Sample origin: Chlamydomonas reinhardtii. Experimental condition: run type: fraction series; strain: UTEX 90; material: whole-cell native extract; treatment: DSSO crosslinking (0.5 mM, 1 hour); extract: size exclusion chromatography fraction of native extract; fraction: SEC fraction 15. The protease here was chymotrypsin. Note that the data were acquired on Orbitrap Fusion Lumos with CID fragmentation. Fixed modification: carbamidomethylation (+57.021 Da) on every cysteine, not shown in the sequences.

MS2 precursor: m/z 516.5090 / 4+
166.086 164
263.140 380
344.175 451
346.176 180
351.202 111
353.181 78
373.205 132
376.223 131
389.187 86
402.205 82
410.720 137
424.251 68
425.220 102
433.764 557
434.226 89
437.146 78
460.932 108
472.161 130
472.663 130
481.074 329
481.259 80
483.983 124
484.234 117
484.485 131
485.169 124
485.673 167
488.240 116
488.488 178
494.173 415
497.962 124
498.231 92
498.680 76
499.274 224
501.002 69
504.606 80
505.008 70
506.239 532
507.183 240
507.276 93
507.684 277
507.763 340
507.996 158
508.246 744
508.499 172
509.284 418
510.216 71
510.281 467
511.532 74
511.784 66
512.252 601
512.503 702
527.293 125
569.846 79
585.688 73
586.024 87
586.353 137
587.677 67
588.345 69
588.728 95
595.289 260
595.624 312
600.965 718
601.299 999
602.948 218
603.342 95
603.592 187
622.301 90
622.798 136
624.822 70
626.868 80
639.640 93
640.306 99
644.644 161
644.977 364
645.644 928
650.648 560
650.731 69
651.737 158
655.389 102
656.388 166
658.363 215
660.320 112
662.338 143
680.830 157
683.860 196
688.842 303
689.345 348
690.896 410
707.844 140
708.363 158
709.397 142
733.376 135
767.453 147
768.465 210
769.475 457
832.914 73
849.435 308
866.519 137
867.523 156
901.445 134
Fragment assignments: 263.140 y2, 344.175 y5²⁺, 402.205 b6-NH3²⁺, 410.720 b6²⁺, 484.485 y15⁴⁺, 512.252 precursor-NH3⁴⁺, 512.503 precursor-NH3⁴⁺ 13C, 600.965 b14³⁺, 601.299 b14³⁺ 13C, 602.948 y14³⁺, 622.301 y10²⁺, 622.798 y10²⁺ 13C, 644.644 b15³⁺, 644.977 b15³⁺ 13C, 645.644 y15³⁺, 688.842 b11²⁺, 689.345 b11²⁺ 13C
First choice: KKERYDEIANEMRHML
Posterior probability: 0.75
Other contenders: something else (0.25)
Precursor neutral mass: 2062.007 Da